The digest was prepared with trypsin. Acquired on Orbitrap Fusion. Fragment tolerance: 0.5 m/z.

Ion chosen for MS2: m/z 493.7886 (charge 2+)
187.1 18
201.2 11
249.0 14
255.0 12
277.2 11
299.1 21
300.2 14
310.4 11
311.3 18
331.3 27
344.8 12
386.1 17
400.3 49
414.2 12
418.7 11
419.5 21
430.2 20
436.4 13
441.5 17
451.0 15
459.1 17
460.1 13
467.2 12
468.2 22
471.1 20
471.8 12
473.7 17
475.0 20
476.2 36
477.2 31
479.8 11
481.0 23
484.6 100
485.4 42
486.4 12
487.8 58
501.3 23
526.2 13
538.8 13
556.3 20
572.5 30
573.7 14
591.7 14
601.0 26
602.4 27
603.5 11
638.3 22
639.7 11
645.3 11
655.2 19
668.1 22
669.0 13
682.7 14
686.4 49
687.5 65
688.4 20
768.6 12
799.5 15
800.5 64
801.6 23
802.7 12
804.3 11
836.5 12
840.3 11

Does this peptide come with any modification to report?
None to report.

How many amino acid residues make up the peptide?
10 residues.

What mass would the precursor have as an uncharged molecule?
Take the m/z, subtract 1.00728, multiply what remains by 2, and you get 985.563 Da.

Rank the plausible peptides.
LSVPIAGMAK
Certainty: fairly high
Alternative assignments: none found

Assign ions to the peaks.
m/z 201.2: b2
m/z 331.3: y3-H2O
m/z 477.2: y5
m/z 484.6: p-H2O^2
m/z 638.3: b7
m/z 687.5: y7
m/z 688.4: y7 isotope
m/z 840.3: b9